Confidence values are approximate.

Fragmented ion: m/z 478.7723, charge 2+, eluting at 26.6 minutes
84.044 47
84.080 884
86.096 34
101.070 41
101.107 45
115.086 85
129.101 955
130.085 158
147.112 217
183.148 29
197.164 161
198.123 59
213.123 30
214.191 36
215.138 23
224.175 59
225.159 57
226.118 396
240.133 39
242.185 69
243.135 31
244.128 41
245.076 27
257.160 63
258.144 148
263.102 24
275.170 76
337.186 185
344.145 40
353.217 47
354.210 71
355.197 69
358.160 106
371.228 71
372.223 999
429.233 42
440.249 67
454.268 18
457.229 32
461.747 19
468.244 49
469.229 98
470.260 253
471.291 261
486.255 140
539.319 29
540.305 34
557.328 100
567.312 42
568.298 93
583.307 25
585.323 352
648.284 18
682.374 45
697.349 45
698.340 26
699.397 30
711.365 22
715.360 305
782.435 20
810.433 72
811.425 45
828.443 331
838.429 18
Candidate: KLEDVPQK
Probability correct: 0.99
Mass error: -4.0 ppm
Explained intensity: 89%
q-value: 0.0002
Protein: H(2)/formate:CoB-CoM heterodisulfide,ferredoxin reductase subunit A (hdrA, Q6LWL2)
Protein positions: 131-138
Order not fixed by the main ion series: none
Interpreted peaks:
84.044 47 Imm-E-H2O
84.080 884 Imm-K-NH3
86.096 34 Imm-L/I
101.070 41 Imm-Q
101.107 45 a1
115.086 85 unassigned
129.101 955 y1-H2O
130.085 158 y1-NH3
147.112 217 y1
183.148 29 unassigned
197.164 161 unassigned
198.123 59 internal-PQ-CO
213.123 30 unassigned
214.191 36 a2
215.138 23 internal-LE-CO
224.175 59 b2-H2O
225.159 57 b2-NH3
226.118 396 internal-PQ
240.133 39 unassigned
242.185 69 b2
243.135 31 internal-LE
244.128 41 unassigned
245.076 27 internal-ED
257.160 63 y2-H2O
258.144 148 y2-NH3
263.102 24 unassigned
275.170 76 y2
337.186 185 unassigned
344.145 40 internal-EDV
353.217 47 b3-H2O
354.210 71 y3-H2O
355.197 69 y3-NH3
358.160 106 internal-LED
371.228 71 b3
372.223 999 y3
429.233 42 unassigned
440.249 67 unassigned
454.268 18 y4-NH3
457.229 32 internal-LEDV
461.747 19 unassigned
468.244 49 b4-H2O
469.229 98 b4-NH3
470.260 253 precursor-NH3²⁺
471.291 261 y4
486.255 140 b4
539.319 29 unassigned
540.305 34 unassigned
557.328 100 a5
567.312 42 b5-H2O
568.298 93 b5-NH3
583.307 25 unassigned
585.323 352 b5
648.284 18 unassigned
682.374 45 b6
697.349 45 y6-H2O
698.340 26 y6-NH3
699.397 30 unassigned
711.365 22 unassigned
715.360 305 y6
782.435 20 a7
810.433 72 b7
811.425 45 y7-NH3
828.443 331 y7
838.429 18 unassigned

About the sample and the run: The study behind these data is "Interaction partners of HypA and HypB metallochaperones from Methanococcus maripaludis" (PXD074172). The origin of the sample is Methanococcus maripaludis. Experimental condition: material: Strep-Tactin affinity-purified protein complexes. The protease used was trypsin. What were the spectra measured on? Orbitrap Fusion Lumos.